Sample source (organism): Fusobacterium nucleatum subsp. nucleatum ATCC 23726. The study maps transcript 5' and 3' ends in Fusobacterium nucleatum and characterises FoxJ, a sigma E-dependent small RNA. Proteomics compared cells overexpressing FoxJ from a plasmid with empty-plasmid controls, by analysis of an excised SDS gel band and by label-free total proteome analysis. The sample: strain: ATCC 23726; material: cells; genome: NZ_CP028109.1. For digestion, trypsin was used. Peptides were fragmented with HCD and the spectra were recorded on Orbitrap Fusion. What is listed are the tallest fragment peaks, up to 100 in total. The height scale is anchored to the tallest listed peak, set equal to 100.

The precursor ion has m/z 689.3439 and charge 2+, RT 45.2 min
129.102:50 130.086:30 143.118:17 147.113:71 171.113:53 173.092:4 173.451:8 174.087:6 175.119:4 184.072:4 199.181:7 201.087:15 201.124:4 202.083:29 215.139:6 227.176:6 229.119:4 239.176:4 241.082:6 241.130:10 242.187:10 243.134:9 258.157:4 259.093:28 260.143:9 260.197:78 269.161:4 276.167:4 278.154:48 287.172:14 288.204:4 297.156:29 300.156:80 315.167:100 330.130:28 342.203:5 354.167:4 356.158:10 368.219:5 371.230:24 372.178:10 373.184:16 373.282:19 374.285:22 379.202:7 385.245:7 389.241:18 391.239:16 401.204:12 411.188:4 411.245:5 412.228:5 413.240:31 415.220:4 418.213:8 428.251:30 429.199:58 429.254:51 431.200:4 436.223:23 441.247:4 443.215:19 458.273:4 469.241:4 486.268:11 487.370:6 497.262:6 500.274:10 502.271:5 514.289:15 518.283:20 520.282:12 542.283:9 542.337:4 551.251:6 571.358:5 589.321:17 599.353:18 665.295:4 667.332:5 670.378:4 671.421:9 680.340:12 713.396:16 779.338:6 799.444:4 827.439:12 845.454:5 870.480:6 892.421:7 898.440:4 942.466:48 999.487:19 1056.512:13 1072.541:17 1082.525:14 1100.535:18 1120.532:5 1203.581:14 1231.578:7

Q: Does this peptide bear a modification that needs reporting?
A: The answer is no.

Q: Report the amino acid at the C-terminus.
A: K = lysine.

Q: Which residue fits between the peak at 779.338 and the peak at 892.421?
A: The gap is 113.083, which matches leucine or isoleucine (L/I), residue mass 113.084.

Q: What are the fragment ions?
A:
147.11	y1 +K
278.15	y2 +M
379.20	y3 +T
436.22	y4 +G
551.25	y5 +D
665.30	y6 +N
779.34	y7 +N
892.42	y8 +L
1120.53	y10 +DI
258.16	b2 +TR
373.18	b3 +D
486.27	b4 +I
599.35	b5 +L
713.40	b6 +N
827.44	b7 +N
942.47	b8 +D
999.49	b9 +G
1100.54	b10 +T
1231.58	b11 +M
129.10	y1-H2O
130.09	y1-NH3
260.14	y2-H2O
418.21	y4-H2O
241.13	b2-NH3
356.16	b3-NH3
469.24	b4-NH3
1082.53	b10-H2O
458.27	a4
571.36	a5
799.44	a7
1072.54	a10
1203.58	a11
680.34	p-H2O(2+)
342.20	int(DIL)

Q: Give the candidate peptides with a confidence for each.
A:
#1 TRDILNNDGTMK (99%)